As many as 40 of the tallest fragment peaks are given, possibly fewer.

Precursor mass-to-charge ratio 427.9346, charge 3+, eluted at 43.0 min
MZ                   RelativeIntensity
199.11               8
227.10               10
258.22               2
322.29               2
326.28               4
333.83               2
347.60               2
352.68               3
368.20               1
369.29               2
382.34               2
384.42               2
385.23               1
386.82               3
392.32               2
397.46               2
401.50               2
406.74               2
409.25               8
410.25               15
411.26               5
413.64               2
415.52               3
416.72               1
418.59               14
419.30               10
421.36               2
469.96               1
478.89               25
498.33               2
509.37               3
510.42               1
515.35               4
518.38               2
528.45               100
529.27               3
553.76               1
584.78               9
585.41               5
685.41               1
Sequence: ILVLAEKPSVGR
Probability: 0.99
Also possible: none
PTMs: none | Molecular formula: C58H104N16O16 | Precursor error: +0.3 ppm | Explained intensity: 63% | Order not fixed by the main ion series: L4-A5, P8-R12
Labelled peaks:
a2	199.11
b2	227.10
y6²⁺	322.29
b3	326.28
y7²⁺	386.82
b4-H2O	421.36
y9²⁺	478.89
y5-NH3	498.33
y5	515.35
y10²⁺	528.45
y11²⁺	584.78

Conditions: The sample is from Clostridioides difficile 050-P50-2011. Sample details: material: cells (cytoplasmic proteome); genotype: wild type; treatment: low iron; dose: 0.2 µM iron; time: exponential growth phase; medium: Clostridium difficile minimal medium (CDMM). Proteins were digested with trypsin. Fragmentation: CID; instrument: LTQ Orbitrap Elite. MS2 resolution: low (0.5 m/z tolerance).